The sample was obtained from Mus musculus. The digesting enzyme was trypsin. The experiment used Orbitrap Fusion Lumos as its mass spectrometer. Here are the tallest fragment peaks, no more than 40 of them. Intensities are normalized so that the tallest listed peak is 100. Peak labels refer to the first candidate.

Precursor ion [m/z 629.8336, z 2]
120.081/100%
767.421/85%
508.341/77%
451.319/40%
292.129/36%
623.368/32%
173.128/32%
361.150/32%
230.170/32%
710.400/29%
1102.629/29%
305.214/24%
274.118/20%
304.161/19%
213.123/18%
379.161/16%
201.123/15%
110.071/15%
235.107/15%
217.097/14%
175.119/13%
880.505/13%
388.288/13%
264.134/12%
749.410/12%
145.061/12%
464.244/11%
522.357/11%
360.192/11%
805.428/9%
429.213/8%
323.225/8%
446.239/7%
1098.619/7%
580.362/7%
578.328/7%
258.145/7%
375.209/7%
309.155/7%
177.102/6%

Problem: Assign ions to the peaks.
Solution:
y1 451.319
y2 508.341
y3 623.368
y4 710.400
y5 767.421
y6 880.505
b2 145.061
b3 292.129
b4 379.161
y5-H2O 749.410
y5-H2O²⁺ 375.209
b3-H2O 274.118
b4-H2O 361.150
a3 264.134
internal-SL-CO 173.128
internal-SL 201.123
internal-FS-H2O 217.097
internal-FS 235.107
internal-SLG 258.145
imm(F) 120.081
intact tag 305.214

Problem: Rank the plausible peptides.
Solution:
#1 SGFSLGSDGK[TMTpro] [99%]